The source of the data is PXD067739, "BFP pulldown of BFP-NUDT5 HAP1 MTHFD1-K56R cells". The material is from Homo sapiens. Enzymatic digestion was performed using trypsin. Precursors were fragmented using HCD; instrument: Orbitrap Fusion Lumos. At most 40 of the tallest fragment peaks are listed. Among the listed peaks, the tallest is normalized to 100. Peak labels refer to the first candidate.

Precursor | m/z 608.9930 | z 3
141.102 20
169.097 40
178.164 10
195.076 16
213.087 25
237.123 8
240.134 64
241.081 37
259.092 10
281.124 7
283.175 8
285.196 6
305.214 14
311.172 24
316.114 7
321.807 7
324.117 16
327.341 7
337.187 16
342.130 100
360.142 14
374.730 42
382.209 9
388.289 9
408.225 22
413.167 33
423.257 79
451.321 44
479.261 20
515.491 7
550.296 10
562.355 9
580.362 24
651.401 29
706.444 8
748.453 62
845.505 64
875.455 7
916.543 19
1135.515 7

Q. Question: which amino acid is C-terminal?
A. Lysine, K.

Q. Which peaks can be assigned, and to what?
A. 342.130 b3-18, 423.257 y5^2, 240.134 internal APA, 845.505 y5, 748.453 y4, 451.321 y1, 374.730 y4^2, 169.097 internal AP, 241.081 b2-18, 413.167 b4-18, 651.401 y3, 580.362 y2, 311.172 internal APAA, 408.225 internal PAAPA, 141.102 internal AP-28, 479.261 internal PAAPAA, 916.543 y6, 337.187 internal PAAP, 360.142 b3, 305.214 tag ion, 259.092 b2, 562.355 y2-18

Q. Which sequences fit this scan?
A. [Acetyl]-SETAPAAPAAAPPAEK[TMTpro]
Conf.: 99%

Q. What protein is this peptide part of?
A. Histone H1.2 (H1-2, P16403), residues 2 to 17.

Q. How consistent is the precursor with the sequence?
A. The calculated m/z equals 608.9936; accordingly, the error equals -1.0 ppm.